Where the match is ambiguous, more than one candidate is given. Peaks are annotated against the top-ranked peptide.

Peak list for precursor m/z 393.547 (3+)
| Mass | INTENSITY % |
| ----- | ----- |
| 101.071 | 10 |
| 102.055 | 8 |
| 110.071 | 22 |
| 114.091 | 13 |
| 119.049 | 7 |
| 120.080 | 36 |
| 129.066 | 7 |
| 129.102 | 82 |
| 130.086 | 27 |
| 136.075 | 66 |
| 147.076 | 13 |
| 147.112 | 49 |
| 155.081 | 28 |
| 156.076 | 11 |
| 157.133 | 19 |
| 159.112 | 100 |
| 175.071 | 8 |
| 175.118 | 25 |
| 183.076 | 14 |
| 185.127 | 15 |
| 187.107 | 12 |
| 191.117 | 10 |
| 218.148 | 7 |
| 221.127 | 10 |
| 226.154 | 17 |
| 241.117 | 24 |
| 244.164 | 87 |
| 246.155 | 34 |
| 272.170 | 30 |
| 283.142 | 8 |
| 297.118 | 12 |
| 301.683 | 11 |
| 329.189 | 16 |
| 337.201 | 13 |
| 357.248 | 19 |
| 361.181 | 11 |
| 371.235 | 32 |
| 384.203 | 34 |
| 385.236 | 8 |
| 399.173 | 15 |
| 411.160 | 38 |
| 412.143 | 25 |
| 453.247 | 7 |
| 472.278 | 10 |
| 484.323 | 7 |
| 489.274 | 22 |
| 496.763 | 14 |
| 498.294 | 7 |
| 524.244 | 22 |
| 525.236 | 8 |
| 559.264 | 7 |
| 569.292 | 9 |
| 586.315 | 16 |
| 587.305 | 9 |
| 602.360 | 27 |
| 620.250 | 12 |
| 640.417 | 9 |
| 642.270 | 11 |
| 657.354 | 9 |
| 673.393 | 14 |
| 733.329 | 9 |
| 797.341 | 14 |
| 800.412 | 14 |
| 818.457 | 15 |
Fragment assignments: 147.112 y1; 818.457 y7; 453.247 y8++; 496.763 y9++; 187.107 b2; 129.102 y1-H2O; 130.086 y1-NH3; 159.112 a2
Rank 1: SVSSSDKDILK (90%)
Elemental formula: C49H87N13O20; Calculated monoisotopic mass: 1177.6190 Da; Matched intensity: 23%; Bond coverage: 4 of 10; Protein: ATP-dependent Clp protease, ATP-binding subunit ClpA (VC_1144, Q9KSW2); Location: 443-453; Taxon: Vibrio cholerae; Order not shown by the fragments: S1-V2, S5-L10

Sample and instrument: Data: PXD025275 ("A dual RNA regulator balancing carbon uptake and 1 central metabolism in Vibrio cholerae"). Origin (species): Vibrio cholerae O1 biovar El Tor str. N16961. Experimental condition: material: cell lysate immunoprecipitate; genotype: wild type with SPA-tagged vcdP over-expression plasmid; treatment: anti-FLAG pull-down; medium: LB; time: mid-log phase. Peptides were generated by digestion with trypsin. Recorded with HCD fragmentation (instrument: Q Exactive Plus).